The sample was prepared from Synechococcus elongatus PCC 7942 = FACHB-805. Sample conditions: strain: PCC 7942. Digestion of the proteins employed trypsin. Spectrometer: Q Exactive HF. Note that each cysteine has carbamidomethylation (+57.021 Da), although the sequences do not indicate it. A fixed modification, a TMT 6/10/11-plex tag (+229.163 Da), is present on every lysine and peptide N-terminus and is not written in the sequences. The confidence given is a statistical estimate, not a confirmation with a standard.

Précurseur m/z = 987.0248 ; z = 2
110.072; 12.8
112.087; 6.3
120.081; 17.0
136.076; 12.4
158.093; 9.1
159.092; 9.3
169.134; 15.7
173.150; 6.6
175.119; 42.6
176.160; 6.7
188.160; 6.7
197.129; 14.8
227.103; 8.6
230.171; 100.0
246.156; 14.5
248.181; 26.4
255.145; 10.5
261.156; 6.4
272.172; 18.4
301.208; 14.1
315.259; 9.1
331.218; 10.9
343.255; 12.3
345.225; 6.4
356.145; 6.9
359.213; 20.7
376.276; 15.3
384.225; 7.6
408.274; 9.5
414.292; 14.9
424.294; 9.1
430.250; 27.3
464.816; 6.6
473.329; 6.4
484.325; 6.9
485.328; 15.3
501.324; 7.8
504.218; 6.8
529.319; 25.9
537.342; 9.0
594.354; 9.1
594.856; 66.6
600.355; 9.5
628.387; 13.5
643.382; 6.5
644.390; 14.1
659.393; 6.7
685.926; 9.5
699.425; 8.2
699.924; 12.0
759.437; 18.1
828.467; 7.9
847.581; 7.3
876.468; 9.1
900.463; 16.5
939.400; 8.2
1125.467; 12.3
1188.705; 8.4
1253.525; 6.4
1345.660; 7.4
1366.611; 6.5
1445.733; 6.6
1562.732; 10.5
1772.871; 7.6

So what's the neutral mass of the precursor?
Multiplying (m/z − 1.00728) by 2 gives a neutral mass of 1972.035 Da.

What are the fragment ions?
112.09	immonium R-NH3
158.09	y1-NH3
175.12	y1
230.17	intact tag
246.16	y2
331.22	a1
345.23	y3
359.21	b1
430.25	b2
501.32	a3
529.32	b3
628.39	b4
699.43	b5
759.44	y7
828.47	b6
1345.66	y13

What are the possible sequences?
EAVVAEAEADIATEVAR
Match probability: 0.99
Other contenders: none

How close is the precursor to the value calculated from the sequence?
Error in ppm: +1.8 (calculated m/z 987.0231).

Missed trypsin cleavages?
There are none.